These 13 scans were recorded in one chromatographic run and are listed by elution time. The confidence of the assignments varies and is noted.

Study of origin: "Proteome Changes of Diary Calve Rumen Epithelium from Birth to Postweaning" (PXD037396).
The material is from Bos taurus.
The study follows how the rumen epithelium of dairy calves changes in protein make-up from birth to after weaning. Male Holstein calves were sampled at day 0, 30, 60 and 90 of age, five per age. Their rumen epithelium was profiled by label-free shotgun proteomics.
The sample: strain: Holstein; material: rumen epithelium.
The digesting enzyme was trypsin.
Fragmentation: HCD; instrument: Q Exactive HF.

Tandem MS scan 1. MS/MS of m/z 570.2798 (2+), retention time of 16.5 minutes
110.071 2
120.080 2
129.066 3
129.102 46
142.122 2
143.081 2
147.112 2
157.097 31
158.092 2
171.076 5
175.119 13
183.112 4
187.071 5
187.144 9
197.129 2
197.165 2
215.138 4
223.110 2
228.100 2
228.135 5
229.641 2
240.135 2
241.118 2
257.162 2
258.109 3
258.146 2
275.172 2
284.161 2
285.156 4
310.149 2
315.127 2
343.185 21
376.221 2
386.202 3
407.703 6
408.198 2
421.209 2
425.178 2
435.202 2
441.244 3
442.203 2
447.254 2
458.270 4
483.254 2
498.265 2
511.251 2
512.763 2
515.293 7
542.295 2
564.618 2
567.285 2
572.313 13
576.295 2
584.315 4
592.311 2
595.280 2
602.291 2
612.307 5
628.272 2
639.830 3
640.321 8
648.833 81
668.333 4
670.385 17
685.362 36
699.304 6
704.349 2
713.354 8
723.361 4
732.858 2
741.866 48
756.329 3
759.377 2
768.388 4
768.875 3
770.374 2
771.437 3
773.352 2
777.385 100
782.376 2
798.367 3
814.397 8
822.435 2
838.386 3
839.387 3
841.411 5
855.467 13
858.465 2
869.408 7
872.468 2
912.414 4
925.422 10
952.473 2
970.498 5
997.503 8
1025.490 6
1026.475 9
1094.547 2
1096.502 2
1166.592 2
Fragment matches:
y1-H2O 129.10
y8 925.42
a2 187.14
y9 1026.48
b2 215.14
y6 723.36
y7+i 839.39
y7 838.39
y3 376.22
y2-NH3 258.15
y2-H2O 257.16
y4 447.25
y5 576.30
b2-H2O 197.13
y1 147.11
imm(F) 120.08
b3-H2O 284.16
y2 275.17
Match: ITSDFEATQK, probable, 90%

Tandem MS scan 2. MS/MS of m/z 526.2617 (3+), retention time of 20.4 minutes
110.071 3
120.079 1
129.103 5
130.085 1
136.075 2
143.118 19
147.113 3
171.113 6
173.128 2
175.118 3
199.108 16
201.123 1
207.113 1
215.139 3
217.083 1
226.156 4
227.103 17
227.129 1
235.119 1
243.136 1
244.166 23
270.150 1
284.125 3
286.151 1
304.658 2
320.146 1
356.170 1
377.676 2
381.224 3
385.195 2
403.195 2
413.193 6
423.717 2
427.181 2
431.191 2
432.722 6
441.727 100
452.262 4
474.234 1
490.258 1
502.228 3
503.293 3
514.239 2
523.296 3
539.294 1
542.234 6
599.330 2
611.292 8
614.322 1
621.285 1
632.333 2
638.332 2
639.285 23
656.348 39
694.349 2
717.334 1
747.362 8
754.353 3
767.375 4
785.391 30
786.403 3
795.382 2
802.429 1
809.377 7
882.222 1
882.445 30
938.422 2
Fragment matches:
y6 747.36
b4-H2O 452.26
y1 175.12
y4 503.29
y5 632.33
b6 717.33
y5-H2O 614.32
b4-NH3^2 227.13
y2-NH3 286.15
y8^2 474.23
Match: KNINC(cam)SIDESLQR, probable, 90%
Further peaks fit a co-eluting peptide: GLPEGFAHPK, charge 2, m/z 526.78; its peaks: y1 147.11, b2 171.11, y2 244.17, y3 381.22, y5 599.33, y6 656.35, y7 785.39, y8 882.45

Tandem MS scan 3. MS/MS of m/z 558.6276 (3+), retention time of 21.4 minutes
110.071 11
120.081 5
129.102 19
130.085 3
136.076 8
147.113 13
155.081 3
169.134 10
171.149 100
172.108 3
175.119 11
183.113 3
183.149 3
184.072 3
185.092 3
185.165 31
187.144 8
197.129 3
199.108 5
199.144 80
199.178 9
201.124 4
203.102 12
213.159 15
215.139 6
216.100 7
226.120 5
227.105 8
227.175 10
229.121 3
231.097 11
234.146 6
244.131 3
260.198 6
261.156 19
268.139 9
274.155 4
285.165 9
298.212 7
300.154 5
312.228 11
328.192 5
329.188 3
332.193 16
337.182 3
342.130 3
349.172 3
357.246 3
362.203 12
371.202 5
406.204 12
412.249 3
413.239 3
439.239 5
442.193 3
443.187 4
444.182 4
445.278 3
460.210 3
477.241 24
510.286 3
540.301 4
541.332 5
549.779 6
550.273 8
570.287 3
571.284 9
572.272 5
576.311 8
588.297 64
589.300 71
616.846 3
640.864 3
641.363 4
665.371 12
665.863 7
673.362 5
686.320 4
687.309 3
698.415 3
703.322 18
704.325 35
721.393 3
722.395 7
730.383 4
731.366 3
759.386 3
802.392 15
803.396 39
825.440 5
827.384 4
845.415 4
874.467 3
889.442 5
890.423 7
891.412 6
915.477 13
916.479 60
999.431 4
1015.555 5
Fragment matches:
y1-H2O 129.10
y1 147.11
a2 203.10
imm(H) 110.07
b2 231.10
imm(Y) 136.08
y12^2 722.40
y2 234.15
y3 371.20
y11^2+i 641.36
y1-NH3 130.09
y6 698.42
y11^2 640.86
Match: TEYPEKEVTLIHSK, probable, 90%
Further peaks fit a co-eluting peptide: VVIVDPETNK, charge 2, m/z 557.31; its peaks: b2 199.14, y2 261.16, b3 312.23, y3 362.20, y5 588.30, y6 703.32, y7 802.39, y8 915.48

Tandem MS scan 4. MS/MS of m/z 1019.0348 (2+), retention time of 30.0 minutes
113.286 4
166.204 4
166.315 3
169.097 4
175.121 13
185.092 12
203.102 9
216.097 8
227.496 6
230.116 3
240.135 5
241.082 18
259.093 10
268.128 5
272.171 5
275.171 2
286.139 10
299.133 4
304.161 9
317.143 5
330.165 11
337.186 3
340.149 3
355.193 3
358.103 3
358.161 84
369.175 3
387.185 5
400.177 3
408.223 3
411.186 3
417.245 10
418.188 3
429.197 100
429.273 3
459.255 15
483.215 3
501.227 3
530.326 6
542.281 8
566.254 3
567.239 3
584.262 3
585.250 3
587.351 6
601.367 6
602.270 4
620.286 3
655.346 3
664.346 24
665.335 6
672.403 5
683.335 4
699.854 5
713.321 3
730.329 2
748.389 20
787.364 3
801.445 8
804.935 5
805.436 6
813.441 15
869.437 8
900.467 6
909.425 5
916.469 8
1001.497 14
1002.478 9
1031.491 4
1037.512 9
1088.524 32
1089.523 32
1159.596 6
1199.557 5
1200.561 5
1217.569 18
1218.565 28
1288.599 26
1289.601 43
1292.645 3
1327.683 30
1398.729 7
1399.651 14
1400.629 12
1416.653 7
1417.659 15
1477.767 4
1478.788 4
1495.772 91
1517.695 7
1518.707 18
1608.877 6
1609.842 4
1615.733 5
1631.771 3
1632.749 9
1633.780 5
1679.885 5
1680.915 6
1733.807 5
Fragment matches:
b4 429.20
y16 1495.77
b3 358.16
y14 1327.68
y14^2 664.35
y16^2 748.39
b2-H2O 241.08
y8 813.44
y5 459.26
int. SP 185.09
a3 330.17
b2 259.09
int. TSP 286.14
int. SAG 216.10
b5 542.28
y15 1398.73
y9 900.47
y12 1159.60
y17^2+i 805.44
y17 1608.88
y6 587.35
int. APA 240.14
int. TSP-H2O 268.13
y17^2 804.94
y15^2 699.85
y18 1679.89
int. PA 169.10
y16-H2O 1477.77
b4-H2O 411.19
int. PAPA 337.19
b3-H2O 340.15
int. PAPAA 408.22
y14-H2O^2 655.35
y3 275.17
Match: (ac)-SEVALPAPAASTSPEKPSAGK, confident, 99%
Further peaks fit a co-eluting peptide: TTTTNTQAEGDDEAALLER, charge 2, m/z 1018.47; its peaks: b2 203.10, y2 304.16, y3 417.25, y4 530.33, y5 601.37, b6 620.29, y6 672.40, y7 801.45, y8 916.47, y10 1088.52, y11 1217.57, y12 1288.60, y13 1416.65, y14 1517.70

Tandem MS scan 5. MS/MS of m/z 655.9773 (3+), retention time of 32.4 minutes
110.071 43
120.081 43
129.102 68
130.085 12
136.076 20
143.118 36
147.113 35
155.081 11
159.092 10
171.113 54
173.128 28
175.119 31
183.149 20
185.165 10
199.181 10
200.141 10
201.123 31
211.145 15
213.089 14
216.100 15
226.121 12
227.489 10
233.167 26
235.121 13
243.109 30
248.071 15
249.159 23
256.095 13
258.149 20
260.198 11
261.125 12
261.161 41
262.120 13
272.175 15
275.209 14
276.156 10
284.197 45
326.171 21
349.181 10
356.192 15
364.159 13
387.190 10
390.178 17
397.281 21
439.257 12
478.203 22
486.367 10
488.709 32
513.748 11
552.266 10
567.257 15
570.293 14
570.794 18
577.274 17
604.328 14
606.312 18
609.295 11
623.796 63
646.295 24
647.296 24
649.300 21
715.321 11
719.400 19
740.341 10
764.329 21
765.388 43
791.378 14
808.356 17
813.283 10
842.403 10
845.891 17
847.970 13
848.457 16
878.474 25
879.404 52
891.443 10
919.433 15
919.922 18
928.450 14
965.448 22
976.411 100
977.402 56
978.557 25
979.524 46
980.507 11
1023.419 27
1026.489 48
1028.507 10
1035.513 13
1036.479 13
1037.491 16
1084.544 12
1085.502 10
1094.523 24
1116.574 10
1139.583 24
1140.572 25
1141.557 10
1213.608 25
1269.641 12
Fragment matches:
y9 979.52
y7 765.39
imm(F) 120.08
imm(H) 110.07
y1 175.12
y8 878.47
b15^2 845.89
b3-NH3 390.18
y16^2 919.43
y5 609.30
y10 1116.57
Match: KFMADC(cam)PHTIGVEFGTR, probable, 90%

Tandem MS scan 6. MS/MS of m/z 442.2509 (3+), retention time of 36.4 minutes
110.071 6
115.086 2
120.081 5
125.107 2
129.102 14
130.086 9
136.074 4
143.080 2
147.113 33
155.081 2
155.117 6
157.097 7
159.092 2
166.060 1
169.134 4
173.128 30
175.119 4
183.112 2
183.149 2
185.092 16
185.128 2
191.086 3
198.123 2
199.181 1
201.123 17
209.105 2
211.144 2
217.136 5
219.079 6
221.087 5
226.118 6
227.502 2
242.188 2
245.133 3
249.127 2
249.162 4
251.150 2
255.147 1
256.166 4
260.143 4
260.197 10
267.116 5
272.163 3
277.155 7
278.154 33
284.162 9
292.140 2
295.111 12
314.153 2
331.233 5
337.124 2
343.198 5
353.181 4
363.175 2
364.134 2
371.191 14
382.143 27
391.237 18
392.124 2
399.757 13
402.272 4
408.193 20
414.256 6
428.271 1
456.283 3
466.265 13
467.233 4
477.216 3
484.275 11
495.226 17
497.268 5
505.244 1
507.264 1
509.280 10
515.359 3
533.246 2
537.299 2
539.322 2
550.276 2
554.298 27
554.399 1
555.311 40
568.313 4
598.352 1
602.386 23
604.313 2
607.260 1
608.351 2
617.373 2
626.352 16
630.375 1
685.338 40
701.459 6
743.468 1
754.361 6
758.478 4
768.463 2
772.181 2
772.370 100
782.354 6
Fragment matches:
y1 147.11
b10^2 554.30
b3 408.19
y2-NH3 201.12
y1-H2O 129.10
y5 509.28
y1-NH3 130.09
imm(H) 110.07
a2 217.14
imm(Y) 136.07
b2 245.13
b5 604.31
y6 608.35
b4 507.26
y5^2 255.15
Match: MLYVPIVPGHAK, confident, 98%
Further peaks fit a co-eluting peptide: LSMYLMK, charge 2, m/z 443.23; its peaks: y2 278.15, y3 391.24, b4 495.23, y5 685.34, y6 772.37

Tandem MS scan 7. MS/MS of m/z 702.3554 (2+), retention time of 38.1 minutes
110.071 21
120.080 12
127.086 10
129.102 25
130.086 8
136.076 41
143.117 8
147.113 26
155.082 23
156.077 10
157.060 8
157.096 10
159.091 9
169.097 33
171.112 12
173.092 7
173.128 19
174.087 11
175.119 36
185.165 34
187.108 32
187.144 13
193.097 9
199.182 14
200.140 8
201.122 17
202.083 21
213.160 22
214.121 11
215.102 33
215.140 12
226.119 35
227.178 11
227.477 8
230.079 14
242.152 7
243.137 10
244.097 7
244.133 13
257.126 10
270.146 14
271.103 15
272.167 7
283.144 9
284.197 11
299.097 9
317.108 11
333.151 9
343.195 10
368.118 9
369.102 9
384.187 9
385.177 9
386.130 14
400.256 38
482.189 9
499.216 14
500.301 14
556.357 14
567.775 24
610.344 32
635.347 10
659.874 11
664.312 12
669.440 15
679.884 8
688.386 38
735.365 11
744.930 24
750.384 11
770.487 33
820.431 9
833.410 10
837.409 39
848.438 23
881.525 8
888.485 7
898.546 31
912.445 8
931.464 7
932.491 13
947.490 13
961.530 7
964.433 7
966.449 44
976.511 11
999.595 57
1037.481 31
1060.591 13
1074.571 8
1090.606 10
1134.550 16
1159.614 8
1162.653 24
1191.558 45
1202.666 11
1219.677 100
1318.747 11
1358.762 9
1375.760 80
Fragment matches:
y11 1191.56
y8 966.45
y7 837.41
y1 175.12
a2 185.17
y9 1037.48
y10^2 567.78
b2 213.16
y10 1134.55
imm(F) 120.08
y6 750.38
y5 635.35
Match: VLGPAESDEFLAR, probable, 90%

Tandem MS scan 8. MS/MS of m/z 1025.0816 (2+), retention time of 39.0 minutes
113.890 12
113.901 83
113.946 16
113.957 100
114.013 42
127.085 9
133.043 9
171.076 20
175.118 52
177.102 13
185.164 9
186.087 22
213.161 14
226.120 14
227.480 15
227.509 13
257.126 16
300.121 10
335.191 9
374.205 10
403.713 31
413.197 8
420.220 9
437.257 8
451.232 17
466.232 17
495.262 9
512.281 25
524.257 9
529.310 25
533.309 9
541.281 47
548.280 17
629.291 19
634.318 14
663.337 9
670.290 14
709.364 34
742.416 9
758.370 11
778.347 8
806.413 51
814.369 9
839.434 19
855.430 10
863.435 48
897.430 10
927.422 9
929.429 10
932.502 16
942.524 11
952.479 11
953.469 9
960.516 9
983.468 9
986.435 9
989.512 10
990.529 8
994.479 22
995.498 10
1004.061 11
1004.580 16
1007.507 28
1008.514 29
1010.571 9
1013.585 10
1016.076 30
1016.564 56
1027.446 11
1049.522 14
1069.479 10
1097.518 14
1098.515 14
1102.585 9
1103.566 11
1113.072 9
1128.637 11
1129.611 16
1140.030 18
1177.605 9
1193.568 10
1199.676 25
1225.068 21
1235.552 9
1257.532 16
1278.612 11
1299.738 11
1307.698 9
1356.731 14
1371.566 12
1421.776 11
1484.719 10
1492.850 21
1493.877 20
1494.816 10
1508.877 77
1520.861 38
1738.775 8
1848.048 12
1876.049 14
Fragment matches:
y15 1508.88
precursor-NH3^2 1016.56
y1 175.12
b6 541.28
b16 1520.86
precursor-H2O^2 1016.08
y5-NH3 512.28
y5 529.31
y12 1199.68
b2 186.09
a16 1492.85
b3 257.13
b15 1421.78
y11 1128.64
y9 942.52
b6-NH3 524.26
y7 742.42
b11-H2O 990.53
Match: GQAAGRPLVASVSLNVPASVR, confident, 99%

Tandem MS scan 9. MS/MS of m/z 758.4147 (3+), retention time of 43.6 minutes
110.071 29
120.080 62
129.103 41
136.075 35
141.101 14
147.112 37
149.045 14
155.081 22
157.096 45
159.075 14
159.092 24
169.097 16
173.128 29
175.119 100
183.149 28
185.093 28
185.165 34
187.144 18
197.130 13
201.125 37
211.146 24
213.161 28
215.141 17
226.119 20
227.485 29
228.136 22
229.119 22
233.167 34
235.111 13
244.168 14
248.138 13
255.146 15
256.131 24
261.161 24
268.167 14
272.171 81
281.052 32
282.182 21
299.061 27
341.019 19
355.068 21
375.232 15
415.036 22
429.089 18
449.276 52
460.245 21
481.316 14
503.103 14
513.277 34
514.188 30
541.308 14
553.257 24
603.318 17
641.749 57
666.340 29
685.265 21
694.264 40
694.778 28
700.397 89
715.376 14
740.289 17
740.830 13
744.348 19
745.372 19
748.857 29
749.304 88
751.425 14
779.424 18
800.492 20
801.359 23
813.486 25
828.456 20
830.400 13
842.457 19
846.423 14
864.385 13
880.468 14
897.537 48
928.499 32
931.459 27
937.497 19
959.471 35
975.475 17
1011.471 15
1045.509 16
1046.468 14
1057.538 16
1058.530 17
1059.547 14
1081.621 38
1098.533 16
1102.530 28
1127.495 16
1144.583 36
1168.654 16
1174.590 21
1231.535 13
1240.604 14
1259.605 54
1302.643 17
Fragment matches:
y9^2 449.28
y9 897.54
y1-H2O 129.10
y11 1081.62
y1 147.11
b6 666.34
imm(H) 110.07
b5 553.26
b9-H2O^2 460.25
b12-H2O 1174.59
y8 800.49
b9 937.50
b7 779.42
y12 1168.65
y11^2 541.31
b8 880.47
a7 751.43
Match: HAAC(cam)ILLTGPASPSPPGLVSVTK, probable, 90%

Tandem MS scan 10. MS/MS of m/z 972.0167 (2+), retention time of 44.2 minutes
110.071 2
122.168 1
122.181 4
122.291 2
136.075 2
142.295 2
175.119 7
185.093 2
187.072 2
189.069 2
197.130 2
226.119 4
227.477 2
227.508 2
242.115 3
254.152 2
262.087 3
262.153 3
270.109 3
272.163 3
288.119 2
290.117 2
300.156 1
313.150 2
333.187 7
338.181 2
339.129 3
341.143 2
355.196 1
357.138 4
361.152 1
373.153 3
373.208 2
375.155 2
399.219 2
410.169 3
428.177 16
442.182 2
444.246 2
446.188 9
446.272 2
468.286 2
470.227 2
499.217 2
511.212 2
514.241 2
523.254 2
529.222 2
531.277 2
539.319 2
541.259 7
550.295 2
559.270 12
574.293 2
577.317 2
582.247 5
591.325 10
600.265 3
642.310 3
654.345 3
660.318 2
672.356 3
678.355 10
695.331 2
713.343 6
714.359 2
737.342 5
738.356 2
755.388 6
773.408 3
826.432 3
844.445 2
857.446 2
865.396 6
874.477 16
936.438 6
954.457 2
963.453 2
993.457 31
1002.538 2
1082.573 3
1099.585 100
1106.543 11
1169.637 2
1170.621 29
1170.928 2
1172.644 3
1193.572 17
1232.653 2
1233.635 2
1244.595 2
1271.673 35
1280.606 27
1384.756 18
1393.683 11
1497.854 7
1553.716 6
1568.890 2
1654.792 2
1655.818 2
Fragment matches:
y10 1099.59
y12 1271.67
y11 1170.62
y13 1384.76
b5-H2O 428.18
y8 874.48
b6 559.27
y5 591.33
y6 678.36
b5 446.19
y1 175.12
y14 1497.85
b6-H2O 541.26
b8-H2O 755.39
int. PQ 226.12
b4-H2O 357.14
b9-H2O 826.43
b7-H2O 654.35
b7 672.36
int. SAL 272.16
int. SPG 242.12
b3-H2O 270.11
y10-NH3 1082.57
b8 773.41
y5-NH3 574.29
int. SP 185.09
int. TSAL 373.21
y2 338.18
y8-NH3 857.45
a6 531.28
y9 1002.54
int. PGV 254.15
y10^2 550.30
b3 288.12
y15 1568.89
b2 187.07
imm(Y) 136.08
b9 844.45
int. PV 197.13
b4 375.16
Match: DATSALLTAPQPVSPGVYR, confident, 99%

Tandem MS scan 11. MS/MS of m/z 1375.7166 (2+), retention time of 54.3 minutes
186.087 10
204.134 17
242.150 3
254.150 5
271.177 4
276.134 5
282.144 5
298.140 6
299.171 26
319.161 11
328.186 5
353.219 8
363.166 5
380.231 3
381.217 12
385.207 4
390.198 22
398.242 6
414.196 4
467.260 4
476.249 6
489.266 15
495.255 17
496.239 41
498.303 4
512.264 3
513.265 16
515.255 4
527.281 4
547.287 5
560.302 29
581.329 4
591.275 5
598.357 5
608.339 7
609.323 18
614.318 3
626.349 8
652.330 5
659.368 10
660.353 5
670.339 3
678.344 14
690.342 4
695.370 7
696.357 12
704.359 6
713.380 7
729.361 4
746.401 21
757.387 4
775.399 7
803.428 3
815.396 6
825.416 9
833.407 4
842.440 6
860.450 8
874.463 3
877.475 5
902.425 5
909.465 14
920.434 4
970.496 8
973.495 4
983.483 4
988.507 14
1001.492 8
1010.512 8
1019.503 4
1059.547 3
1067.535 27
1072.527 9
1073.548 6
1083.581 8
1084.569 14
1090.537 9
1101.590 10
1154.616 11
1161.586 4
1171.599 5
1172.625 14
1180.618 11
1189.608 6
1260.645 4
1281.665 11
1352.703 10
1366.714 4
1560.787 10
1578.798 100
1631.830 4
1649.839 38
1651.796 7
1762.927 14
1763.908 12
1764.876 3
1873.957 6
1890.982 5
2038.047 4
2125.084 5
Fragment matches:
y16 1578.80
b5-NH3 496.24
y17 1649.84
y6 560.30
y11 1067.54
b3 299.17
y4 390.20
y8 746.40
b6-NH3 609.32
y2 204.13
b5-H2O 495.26
b5 513.27
y5 489.27
y18 1762.93
b10-NH3 1084.57
b11 1172.63
y9 909.47
b9 988.51
b7-NH3 696.36
b4-NH3 381.22
y13 1281.67
y12 1180.62
y3 319.16
b11-H2O 1154.62
b10 1101.59
y14 1352.70
y16-H2O 1560.79
b2 186.09
y7 659.37
y17^2 825.42
b6 626.35
b9-H2O 970.50
b10-H2O 1083.58
y10 1010.51
b8 860.45
b7-H2O 695.37
b7 713.38
b6-H2O 608.34
int. LSFQ 476.25
b8-H2O 842.44
int. APE 298.14
b4 398.24
y19-NH3 1873.96
int. SFQ 363.17
y19 1890.98
b3-NH3 282.14
a6 598.36
int. FQ 276.13
int. IVD 328.19
y21 2125.08
int. GIVD 385.21
y20 2038.05
a3 271.18
y17-H2O 1631.83
precursor-H2O^2 1366.71
int. QL 242.15
b4-H2O 380.23
Match: QGIVDLSFQLAPEATLGTYSVAVADGK, confident, 99%

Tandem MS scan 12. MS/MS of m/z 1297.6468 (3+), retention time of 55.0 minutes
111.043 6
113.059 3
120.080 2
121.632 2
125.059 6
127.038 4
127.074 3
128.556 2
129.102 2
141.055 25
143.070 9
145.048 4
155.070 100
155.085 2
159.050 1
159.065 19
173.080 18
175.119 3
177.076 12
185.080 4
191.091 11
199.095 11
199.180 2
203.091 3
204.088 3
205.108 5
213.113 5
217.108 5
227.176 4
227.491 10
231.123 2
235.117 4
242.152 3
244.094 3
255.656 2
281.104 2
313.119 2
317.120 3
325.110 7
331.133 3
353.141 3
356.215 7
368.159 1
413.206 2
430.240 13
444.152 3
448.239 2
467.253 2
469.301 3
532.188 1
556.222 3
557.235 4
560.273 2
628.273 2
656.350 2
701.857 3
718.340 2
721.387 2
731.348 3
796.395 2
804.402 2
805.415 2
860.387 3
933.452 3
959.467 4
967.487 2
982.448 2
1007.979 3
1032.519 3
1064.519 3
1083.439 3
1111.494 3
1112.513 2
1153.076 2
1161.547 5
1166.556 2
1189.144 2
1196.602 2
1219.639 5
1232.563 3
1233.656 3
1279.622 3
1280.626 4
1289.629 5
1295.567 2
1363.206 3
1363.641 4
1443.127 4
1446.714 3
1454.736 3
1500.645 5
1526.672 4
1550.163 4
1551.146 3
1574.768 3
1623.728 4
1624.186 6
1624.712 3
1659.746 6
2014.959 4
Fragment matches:
b3 356.22
y10 1161.55
y11 1289.63
y17^2 959.47
b2 227.18
y18 2014.96
y9 1032.52
b4 469.30
y8 933.45
y19^2 1064.52
y18^2 1007.98
y14 1574.77
y12^2 701.86
y4 448.24
a2 199.18
y7 804.40
y1-H2O 129.10
Match: ILEIPYTGGELSMM(ox)VLLPDEVDGLQEVEDQLTAEK, possible, 45% / ILEIPYTGGELSM(ox)MVLLPDEVDGLQEVEDQLTAEK, possible, 45%
Same sequence; the site is what is uncertain.

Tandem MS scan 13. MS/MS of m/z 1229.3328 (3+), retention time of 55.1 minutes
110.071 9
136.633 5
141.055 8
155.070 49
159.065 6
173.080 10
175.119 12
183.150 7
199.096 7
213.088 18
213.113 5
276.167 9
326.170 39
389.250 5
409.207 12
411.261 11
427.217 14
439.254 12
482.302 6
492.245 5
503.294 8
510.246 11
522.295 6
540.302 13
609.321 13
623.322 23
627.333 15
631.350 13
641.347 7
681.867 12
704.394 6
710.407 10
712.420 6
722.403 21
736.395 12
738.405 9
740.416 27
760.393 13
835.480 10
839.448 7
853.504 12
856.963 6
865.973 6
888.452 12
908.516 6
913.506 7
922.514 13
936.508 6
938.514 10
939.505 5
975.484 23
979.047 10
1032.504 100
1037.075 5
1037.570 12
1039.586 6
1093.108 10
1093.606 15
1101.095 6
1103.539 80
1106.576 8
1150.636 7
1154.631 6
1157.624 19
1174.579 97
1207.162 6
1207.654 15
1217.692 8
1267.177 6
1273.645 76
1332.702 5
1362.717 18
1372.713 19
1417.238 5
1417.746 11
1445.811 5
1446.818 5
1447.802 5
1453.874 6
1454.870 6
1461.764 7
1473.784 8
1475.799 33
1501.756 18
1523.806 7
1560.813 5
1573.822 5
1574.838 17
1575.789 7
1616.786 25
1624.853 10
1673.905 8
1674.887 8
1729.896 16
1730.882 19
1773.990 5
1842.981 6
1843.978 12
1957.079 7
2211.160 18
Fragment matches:
y9 1032.50
y11 1174.58
y10 1103.54
y12 1273.65
b3 326.17
b14 1475.80
b7 740.42
y15 1616.79
y8 975.48
b7-H2O 722.40
b22^2 1157.62
y13 1372.71
b13 1362.72
y21 2211.16
y14 1501.76
int. PD 213.09
int. PDLTTV 627.33
b12-H2O 1207.65
b21^2+i 1093.61
int. PDLT 427.22
b5 540.30
b18^2 922.51
y5 631.35
y6 760.39
y1 175.12
y7 888.45
b8 853.50
b13^2 681.87
b4 439.25
y27^2+i 1417.75
a4 411.26
b8-H2O 835.48
b19^2 979.05
b21^2 1093.11
imm(H) 110.07
y2 276.17
b14^2 738.41
y28^2 1473.78
y4 503.29
b6 641.35
a2 183.15
b18-H2O^2 913.51
b19 1957.08
b5-H2O 522.30
a7 712.42
b23^2 1207.16
b11 1154.63
b17-H2O^2 856.96
b17^2 865.97
y30^2 1573.82
y27^2 1417.24
y3 389.25
Match: LPDLTTVISVDAHLPGTLLLDEVVAAGSQEQNLTR, confident, 99%